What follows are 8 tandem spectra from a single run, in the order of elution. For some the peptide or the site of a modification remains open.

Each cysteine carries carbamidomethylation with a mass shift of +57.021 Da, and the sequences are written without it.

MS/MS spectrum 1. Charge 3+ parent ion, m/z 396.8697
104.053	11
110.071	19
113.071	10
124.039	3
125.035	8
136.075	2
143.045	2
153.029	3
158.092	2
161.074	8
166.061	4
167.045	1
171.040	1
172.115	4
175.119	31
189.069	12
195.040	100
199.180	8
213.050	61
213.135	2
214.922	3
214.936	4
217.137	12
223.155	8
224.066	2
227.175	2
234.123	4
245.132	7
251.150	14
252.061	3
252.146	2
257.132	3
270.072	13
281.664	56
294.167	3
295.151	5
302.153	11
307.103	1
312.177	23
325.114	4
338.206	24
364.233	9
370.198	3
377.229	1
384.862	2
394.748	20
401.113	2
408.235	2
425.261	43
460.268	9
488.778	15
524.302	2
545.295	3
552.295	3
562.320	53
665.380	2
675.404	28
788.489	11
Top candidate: DN(-17.03)GMLLHIHR
Certainty: leaning
Neutral mass: 1187.587 Da
Peak identities:
- immonium M, 104.05
- immonium H, 110.07
- y1-NH3+, 158.09
- GM-CO internal, 161.07
- y1+, 175.12
- GM internal, 189.07
- b2-H2O+, 195.04
- LL-CO internal, 199.18
- b2+, 213.05
- y3++, 213.14
- ML-CO internal, 217.14
- LH-CO internal, 223.16
- LL internal, 227.18
- ML internal, 245.13
- LH internal, 251.15
- b3-H2O+, 252.06
- b3+, 270.07
- y4++, 281.66
- y2-H2O+, 294.17
- y2-NH3+, 295.15
- GML internal, 302.15
- y2+, 312.18
- y5++, 338.21
- LLH internal, 364.23
- y6++, 394.75
- b4+, 401.11
- y3-NH3+, 408.24
- y3+, 425.26
- y7++, 460.27
- y8++, 488.78
- y4-NH3+, 545.30
- y4+, 562.32
- y5+, 675.40
- y6+, 788.49

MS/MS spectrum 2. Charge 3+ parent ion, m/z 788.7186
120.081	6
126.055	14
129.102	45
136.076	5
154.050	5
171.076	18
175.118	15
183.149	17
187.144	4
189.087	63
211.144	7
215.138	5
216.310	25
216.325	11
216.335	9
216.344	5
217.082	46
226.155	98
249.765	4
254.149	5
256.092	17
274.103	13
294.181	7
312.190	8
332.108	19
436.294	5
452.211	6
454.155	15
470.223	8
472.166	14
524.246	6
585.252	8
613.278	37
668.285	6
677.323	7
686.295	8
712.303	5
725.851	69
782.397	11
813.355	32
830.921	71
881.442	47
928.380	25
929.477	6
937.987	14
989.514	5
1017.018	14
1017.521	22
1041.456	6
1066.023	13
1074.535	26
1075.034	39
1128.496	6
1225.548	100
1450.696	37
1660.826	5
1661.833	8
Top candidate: no peptide assigned
Neutral mass: 2363.134 Da

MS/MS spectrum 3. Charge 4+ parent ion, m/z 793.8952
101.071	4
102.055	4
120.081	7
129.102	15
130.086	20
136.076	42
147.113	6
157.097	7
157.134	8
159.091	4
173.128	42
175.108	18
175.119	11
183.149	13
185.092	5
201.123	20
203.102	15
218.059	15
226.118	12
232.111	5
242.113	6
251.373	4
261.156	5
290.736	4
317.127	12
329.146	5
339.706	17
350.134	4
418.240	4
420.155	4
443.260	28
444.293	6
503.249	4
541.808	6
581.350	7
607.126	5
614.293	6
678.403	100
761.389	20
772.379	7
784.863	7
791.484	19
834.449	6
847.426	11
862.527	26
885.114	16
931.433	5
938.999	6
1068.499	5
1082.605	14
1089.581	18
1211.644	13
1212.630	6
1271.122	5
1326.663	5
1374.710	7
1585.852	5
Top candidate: TTGCVLDSGDGVSHTVPIYEGYALPHAVVR isolated at M+2
Certainty: fairly confident
Calculated monoisotopic mass: 3169.5502 Da
Explained intensity: 66%
Neutral mass: 3171.552 Da (M+2 peak)
Peak identities:
- immonium E, 102.06
- GV-CO internal, 129.10
- immonium Y, 136.08
- GV internal, 157.10
- TV-CO internal, 173.13
- a2+, 175.11
- y1+, 175.12
- b2-H2O+, 185.09
- TV internal, 201.12
- b2+, 203.10
- GC internal, 218.06
- b3-H2O+, 242.11
- GCV internal, 317.13
- GDGV internal, 329.15
- y6++, 339.71
- YEG internal, 350.13
- b4+, 420.16
- y4+, 444.29
- PIYE internal, 503.25
- y10++, 541.81
- y5+, 581.35
- b6-H2O+, 614.29
- y6+, 678.40
- y7+, 791.48
- y8+, 862.53
- y10+, 1082.61
- y11+, 1211.64
- y23++, 1212.63
- y25++, 1326.66
- y12+, 1374.71

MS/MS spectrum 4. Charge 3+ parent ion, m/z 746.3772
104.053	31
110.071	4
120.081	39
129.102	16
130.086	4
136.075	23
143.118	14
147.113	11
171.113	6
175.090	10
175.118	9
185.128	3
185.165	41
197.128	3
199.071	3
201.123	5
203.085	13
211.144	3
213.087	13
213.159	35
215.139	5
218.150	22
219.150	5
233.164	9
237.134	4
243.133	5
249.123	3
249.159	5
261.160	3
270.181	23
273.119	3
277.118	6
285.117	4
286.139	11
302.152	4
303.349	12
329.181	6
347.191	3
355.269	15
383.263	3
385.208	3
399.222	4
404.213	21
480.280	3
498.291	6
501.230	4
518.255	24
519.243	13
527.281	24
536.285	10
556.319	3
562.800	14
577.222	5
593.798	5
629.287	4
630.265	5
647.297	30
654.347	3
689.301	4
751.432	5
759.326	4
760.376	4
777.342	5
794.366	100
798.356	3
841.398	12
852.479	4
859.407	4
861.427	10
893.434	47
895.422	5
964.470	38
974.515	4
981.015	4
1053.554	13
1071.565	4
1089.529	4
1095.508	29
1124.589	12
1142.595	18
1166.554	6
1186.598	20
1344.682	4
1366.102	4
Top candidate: none found
Neutral mass: 2236.110 Da

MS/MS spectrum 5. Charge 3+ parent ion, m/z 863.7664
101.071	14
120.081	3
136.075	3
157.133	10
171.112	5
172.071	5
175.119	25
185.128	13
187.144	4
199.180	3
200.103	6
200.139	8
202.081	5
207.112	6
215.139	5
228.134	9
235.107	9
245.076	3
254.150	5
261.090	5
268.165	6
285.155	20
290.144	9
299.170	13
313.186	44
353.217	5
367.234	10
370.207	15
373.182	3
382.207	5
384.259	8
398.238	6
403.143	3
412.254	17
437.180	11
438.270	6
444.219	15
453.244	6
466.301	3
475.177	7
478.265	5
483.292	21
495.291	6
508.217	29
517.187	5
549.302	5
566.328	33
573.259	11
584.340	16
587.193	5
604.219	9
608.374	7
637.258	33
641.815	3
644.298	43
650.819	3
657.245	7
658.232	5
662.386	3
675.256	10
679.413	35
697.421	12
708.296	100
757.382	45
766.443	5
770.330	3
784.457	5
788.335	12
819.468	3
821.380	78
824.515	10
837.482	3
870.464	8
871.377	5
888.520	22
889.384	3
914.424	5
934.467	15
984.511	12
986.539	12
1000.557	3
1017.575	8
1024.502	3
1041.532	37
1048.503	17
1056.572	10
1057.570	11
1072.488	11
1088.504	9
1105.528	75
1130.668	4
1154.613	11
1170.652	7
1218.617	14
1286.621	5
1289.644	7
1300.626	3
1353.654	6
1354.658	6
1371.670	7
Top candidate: IAQVATISANSDEAIGDLIAEAMER isolated at M+1
Certainty: fairly confident
Calculated monoisotopic mass: 2587.2799 Da
Explained intensity: 26%
Neutral mass: 2588.277 Da (M+1 peak)
Peak identities:
- immonium Q, 101.07
- a2+, 157.13
- y1+, 175.12
- b2+, 185.13
- AQV internal, 299.17
- b3+, 313.19
- AQVA internal, 370.21
- a4+, 384.26
- SDEA internal, 403.14
- b4+, 412.25
- b5+, 483.29
- b6-H2O+, 566.33
- b6+, 584.34
- b7-H2O+, 679.41
- b7+, 697.42
- b8-H2O+, 766.44
- b8+, 784.46
- b9-H2O+, 837.48
- b11+, 1056.57
- b11+ 13C, 1057.57
- b13+, 1300.63
- b14-H2O+, 1353.65
- b14-NH3+, 1354.66
- b14+, 1371.67

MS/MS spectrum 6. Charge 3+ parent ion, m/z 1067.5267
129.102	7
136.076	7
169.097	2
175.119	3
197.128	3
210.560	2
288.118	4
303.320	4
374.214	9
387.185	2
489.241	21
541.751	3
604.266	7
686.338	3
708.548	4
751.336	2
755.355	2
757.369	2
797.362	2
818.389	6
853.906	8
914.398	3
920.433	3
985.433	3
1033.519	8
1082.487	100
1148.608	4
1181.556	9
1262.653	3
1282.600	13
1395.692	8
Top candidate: LKEDAEAYLGETVTDAVITVPAYFN(+0.98)DAQR
Certainty: confident
Calculated monoisotopic mass: 3199.5561 Da
Explained intensity: 89%
Neutral mass: 3199.558 Da
Peak identities:
- immonium Y, 136.08
- PA internal, 169.10
- y1+, 175.12
- VP internal, 197.13
- GET internal, 288.12
- y3+, 374.21
- GETV internal, 387.19
- y4+, 489.24
- y9++, 541.75
- y5+, 604.27
- b6+, 686.34
- y6+, 751.34
- b7+, 757.37
- b15++, 818.39
- b16++, 853.91
- y7+, 914.40
- b8+, 920.43
- y8+, 985.43
- b9+, 1033.52
- y9+, 1082.49
- y10+, 1181.56
- y11+, 1282.60
- y12+, 1395.69

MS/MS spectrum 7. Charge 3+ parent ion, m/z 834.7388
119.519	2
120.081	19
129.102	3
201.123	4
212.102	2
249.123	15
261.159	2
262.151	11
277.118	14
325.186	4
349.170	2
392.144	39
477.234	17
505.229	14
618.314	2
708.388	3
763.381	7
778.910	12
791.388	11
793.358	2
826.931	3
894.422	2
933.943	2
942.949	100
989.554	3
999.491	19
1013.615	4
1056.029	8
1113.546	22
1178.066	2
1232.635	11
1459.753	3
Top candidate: FEDIIPGVTVVEQFDELTGESR plus a sodium ion in place of a proton (+21.982 Da), site not determined
Certainty: tentative
Neutral mass: 2501.195 Da
Peak identities:
- immonium F, 120.08
- VT internal, 201.12
- a2+, 249.12
- y2+, 262.15
- b2+, 277.12
- b3+, 392.14
- a4+, 477.23
- b4+, 505.23
- b5+, 618.31
- y7+, 791.39
- y16++, 894.42
- y17-H2O++, 933.94
- y17++, 942.95
- y18++, 999.49
- y19++, 1056.03
- y20++, 1113.55
- y21++, 1178.07

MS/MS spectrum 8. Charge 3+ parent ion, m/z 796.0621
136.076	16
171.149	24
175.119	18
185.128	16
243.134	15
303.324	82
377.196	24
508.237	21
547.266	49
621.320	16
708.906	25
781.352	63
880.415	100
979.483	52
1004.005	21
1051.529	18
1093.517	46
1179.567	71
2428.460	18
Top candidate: GQLGHCLGAAGAIEAVVCLMAMR isolated at M+1
Certainty: fairly confident
Calculated monoisotopic mass: 2384.1585 Da
Explained intensity: 71%
Neutral mass: 2385.164 Da (M+1 peak)
Peak identities:
- y1+, 175.12
- AI internal, 185.13
- IE internal, 243.13
- y3+, 377.20
- y4+, 508.24
- b12++, 547.27
- y5+, 621.32
- y6+, 781.35
- y7+, 880.42
- y8+, 979.48
- b12+, 1093.52
- y10+, 1179.57

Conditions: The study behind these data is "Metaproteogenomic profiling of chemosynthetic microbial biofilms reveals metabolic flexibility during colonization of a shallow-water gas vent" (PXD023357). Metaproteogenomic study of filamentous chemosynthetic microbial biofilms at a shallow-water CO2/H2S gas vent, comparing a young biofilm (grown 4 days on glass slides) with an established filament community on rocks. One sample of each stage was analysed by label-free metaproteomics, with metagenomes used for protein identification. Recorded for this sample: organism: microbial mat metagenome (Epsilon- and Gammaproteobacteria); material: filamentous microbial biofilm; setting: shallow-water marine gas vent, about 3 m depth; extract: total protein, Laemmli buffer and urea, in-gel trypsin digest; method: label-free nanoLC-MS/MS, C18, Q Exactive HF, data-dependent acquisition. Digested with trypsin.